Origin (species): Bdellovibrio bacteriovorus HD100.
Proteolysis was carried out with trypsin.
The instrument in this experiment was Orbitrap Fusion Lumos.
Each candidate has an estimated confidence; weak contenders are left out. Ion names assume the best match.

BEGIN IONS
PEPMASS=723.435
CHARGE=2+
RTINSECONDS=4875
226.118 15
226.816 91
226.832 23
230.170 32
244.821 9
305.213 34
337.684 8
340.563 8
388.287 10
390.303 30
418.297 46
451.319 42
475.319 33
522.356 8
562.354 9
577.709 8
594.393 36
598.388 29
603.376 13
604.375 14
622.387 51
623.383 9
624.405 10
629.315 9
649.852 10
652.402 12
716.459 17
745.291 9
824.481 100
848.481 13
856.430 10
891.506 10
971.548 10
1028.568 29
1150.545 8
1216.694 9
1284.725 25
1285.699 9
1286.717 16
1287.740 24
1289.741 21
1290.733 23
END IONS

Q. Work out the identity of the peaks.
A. 451.319 (y1+ +K(tmtpro)) | 598.388 (y2+ +F) | 824.481 (y4+ +PE) | 971.548 (y5+ +F) | 1028.568 (y6+ +G) | 418.297 (b1+ +(tmtpro)-I) | 475.319 (b2+ +G) | 622.387 (b3+ +F) | 848.481 (b5+ +PE) | 604.375 (b3-H2O+) | 390.303 (a1+) | 594.393 (a3+) | 305.213 (intact tag)

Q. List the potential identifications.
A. (tmtpro)-IGFPEFK(tmtpro) (firm)

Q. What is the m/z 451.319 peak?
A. m/z 451.319 is assigned as y1+, that is, the last residue (K), charge 1+.

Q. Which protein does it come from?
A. Molybdopterin oxidoreductase (Bd1609, Q6MML8), residues 278 to 284.